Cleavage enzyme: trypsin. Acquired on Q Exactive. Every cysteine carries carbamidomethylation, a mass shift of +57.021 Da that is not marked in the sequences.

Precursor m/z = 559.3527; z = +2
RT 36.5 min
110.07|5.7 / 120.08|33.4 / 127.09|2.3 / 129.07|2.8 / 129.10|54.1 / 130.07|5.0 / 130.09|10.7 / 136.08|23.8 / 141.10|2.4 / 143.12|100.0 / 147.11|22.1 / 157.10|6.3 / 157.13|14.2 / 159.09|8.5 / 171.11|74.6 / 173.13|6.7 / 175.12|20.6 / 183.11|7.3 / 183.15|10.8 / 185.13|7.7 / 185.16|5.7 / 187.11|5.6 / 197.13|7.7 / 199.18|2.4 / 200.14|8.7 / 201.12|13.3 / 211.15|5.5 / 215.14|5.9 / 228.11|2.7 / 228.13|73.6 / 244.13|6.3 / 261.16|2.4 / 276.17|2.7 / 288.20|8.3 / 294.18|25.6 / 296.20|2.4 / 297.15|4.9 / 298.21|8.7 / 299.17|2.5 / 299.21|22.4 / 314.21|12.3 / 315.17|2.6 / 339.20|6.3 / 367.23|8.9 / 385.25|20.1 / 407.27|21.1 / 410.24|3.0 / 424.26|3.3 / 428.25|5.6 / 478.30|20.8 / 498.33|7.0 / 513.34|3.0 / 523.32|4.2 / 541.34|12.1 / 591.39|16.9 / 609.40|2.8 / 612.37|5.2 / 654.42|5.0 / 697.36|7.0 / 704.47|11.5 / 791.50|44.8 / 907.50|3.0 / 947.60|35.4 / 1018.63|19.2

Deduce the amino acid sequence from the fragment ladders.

The precursor m/z of 559.3527 at charge 2+ translates to a neutral mass of 1116.691 Da.

y series, read from the C-terminus, starting from water plus a proton (19.018):
y1 147.11: +128.09 = K
y2 294.18: +147.07 = F
y3 407.27: +113.09 = L/I
y4 478.30: +71.03 = A
y5 591.39: +113.09 = L/I
y6 704.47: +113.08 = L/I
y7 791.50: +87.03 = S
y 947.60: +156.10 = perhaps R, or G + V (order unknown)
y 1018.63: +71.03 = A
Between the last y ion and the whole peptide (MH+): 99.07 = V

b series, read from the N-terminus, beginning at a proton (1.007):
b2 171.11: +170.10 = perhaps A + V, or G + L/I (order unknown)
b3 228.13: +57.02 = G

Across the two ladders, b 228.13 to the complement of y 791.50: 99.08 = V

The matched sequence, VAGVSLLALFK, has a theoretical mass of 1116.691 Da. The mass differences alone cannot distinguish L from I.

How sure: very high
Peak annotations:
* 120.08 = Imm-F
* 129.07 = internal AG
* 129.10 = y1-H2O
* 130.09 = y1-NH3
* 143.12 = a2
* 147.11 = y1
* 157.10 = internal GV
* 157.13 = internal LA-CO
* 171.11 = b2
* 173.13 = internal SL-CO
* 183.11 = internal SL-H2O
* 185.13 = internal LA
* 187.11 = internal VS
* 200.14 = a3
* 201.12 = internal SL
* 228.13 = b3
* 244.13 = internal GVS
* 261.16 = internal LF
* 276.17 = y2-H2O
* 294.18 = y2
* 296.20 = y5²⁺
* 298.21 = internal LLA
* 314.21 = internal SLL
* 315.17 = internal AGVS
* 385.25 = internal SLLA
* 407.27 = y3
* 478.30 = y4
* 591.39 = y5
* 704.47 = y6
* 791.50 = y7
* 947.60 = y9
* 1018.63 = y10